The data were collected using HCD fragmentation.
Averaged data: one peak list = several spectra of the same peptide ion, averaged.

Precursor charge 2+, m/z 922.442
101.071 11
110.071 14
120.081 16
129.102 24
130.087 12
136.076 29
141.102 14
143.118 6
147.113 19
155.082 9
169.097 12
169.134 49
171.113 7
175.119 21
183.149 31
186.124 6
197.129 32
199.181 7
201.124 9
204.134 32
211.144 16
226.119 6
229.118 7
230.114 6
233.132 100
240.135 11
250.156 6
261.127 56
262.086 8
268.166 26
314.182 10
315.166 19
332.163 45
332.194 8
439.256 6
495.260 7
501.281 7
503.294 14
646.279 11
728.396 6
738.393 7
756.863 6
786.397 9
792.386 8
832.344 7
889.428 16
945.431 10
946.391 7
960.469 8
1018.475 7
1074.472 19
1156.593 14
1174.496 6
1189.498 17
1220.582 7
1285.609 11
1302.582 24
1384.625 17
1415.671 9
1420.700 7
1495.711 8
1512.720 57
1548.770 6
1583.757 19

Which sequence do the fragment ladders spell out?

In neutral form, the 2+ precursor at m/z 922.442 has a mass of 1842.869 Da.

y ladder (C-terminus first), start = water + proton (19.018):
y1 147.113: +128.095 = K
y2 204.134: +57.021 = G
y3 332.194: +128.060 = Q
y4 495.260: +163.066 = Y
y5 646.279: +151.019 = E(+21.98)
y 832.344: +186.065 = a gap that may be W, or A + D, or E + G (this step gives no order)
y 945.431: +113.087 = L/I
y 1074.472: +129.041 = E
y 1189.498: +115.026 = D
y 1302.582: +113.084 = L/I
y 1415.671: +113.089 = L/I
y 1583.757: +168.086 = a gap that may be A + P (this step gives no order)
The last y ion falls 260.12 short of MH+, which corresponds to a gap that may be L/I + M(+15.99), or P + Y (this step gives no order)

b series, reading in from the N-terminus, initial value a proton (1.007):
b2 261.127: +260.120 = a gap that may be L/I + M(+15.99), or P + Y (this step gives no order)
b3 332.163: +71.036 = A

From b 332.163, y 1415.671 and the neutral mass: 97.05 = P

Partial sequence: {260.120}APLLDEL{186.065}E[+21.9819]YQGK. Leu and Ile weigh the same, so both are written L.

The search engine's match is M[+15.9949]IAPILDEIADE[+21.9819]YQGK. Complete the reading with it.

M[+15.9949]I weighs 260.119, for the gap of 260.120.
AD weighs 186.064, for the gap of 186.065.
Calculated mass 1842.869 Da; observed 1842.869 Da.

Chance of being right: 0.99
Ion assignments:
101.071	imm(Q)
129.102	y1-H2O
130.087	y1-NH3
136.076	imm(Y)
141.102	int(AP-CO)
147.113	y1
169.097	int(AP)
183.149	int(PI-CO)
186.124	y2-H2O
197.129	b2-CH4SO
201.124	int(LD-CO)
204.134	y2
211.144	int(PI)
229.118	int(LD)
233.132	a2
261.127	b2
268.166	b3-CH4SO
314.182	y3-H2O
315.166	y3-NH3
332.163	b3
332.194	y3
439.256	int(PILD)
495.260	y4
646.279	y5
756.863	y13²⁺
792.386	y14²⁺
832.344	y7
945.431	y8
1074.472	y9
1189.498	y10
1302.582	y11
1415.671	y12
1583.757	y14